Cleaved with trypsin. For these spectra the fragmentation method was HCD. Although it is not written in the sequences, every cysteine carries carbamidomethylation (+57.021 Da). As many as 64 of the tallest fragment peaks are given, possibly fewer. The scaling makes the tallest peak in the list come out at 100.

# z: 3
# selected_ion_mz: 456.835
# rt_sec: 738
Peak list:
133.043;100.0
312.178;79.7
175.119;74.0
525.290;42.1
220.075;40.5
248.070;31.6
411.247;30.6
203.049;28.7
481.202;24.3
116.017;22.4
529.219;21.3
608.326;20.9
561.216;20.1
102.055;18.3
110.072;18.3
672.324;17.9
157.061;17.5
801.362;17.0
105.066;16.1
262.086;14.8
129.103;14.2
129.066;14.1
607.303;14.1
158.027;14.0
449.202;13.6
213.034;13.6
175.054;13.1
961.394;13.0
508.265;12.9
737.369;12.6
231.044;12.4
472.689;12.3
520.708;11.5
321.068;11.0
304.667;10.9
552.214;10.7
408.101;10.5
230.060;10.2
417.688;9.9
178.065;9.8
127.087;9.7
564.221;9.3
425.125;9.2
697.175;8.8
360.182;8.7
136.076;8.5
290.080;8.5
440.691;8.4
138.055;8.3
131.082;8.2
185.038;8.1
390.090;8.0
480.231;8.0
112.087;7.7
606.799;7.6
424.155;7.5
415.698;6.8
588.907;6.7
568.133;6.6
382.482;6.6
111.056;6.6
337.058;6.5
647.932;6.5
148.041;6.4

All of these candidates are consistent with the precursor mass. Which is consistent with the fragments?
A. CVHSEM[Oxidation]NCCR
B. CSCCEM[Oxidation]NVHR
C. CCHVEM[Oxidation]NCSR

Choose B, CSCCEM[Oxidation]NVHR. Matching b and y ions: 1 for A, 13 for B and 2 for C.

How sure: 99%
Fragment ions: y1 = 175.119, y2 = 312.178, y3 = 411.247, y4 = 525.290, y5 = 672.324, y6 = 801.362, y7 = 961.394, y7++ = 481.202, y8++ = 561.216, b2 = 248.070, b3 = 408.101, b4 = 568.133, b5 = 697.175, y4-NH3 = 508.265, y5-CH4SO = 608.326, y6-CH4SO = 737.369, y7-CH4SO++ = 449.202, y7-NH3++ = 472.689, y8-CH4SO++ = 529.219, y8-H2O++ = 552.214, b2-H2O = 230.060, b3-H2O = 390.090, a1 = 133.043, a2 = 220.075, int(M[Oxidation]N) = 262.086, int(CE) = 290.080, int(CC) = 321.068, immonium E = 102.055, immonium H = 110.072, immonium R-NH3 = 112.087